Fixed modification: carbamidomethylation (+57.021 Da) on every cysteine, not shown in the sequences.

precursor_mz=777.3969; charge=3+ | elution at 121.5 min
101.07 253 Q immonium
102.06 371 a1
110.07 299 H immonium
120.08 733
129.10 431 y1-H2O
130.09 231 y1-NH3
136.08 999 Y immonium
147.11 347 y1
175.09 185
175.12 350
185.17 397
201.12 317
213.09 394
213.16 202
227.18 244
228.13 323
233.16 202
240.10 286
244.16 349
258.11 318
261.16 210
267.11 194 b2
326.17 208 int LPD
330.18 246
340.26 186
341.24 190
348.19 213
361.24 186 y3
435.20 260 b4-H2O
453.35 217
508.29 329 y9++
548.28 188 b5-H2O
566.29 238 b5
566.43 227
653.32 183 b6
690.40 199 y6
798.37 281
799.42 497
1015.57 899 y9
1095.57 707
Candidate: EHSVISYEQELPDLTEVTLK
Chance of being right: 90%
Competing matches: none found
Modifications: none
Formula: C103H164N24O37
Monoisotopic mass: 2329.1689 Da
Precursor error: -0.0 ppm
Intensity explained: 44%
Protein match: Centrosome-associated protein ALMS1 (ALMS1, Q8TCU4)
Position in protein: 1855-1874
Measured neutral mass: 2329.169 Da
Order taken from the database: E1-H2, S3-I5, Y7-L11, P12-L14, T15-V17, T18-L19

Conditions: Source species: Homo sapiens. Sample details: material: purified centrosomes; extract: centrosome fraction; method: nanoLC-MS/MS, Q Exactive. Protein cleavage by trypsin. Ion dissociation was performed by HCD.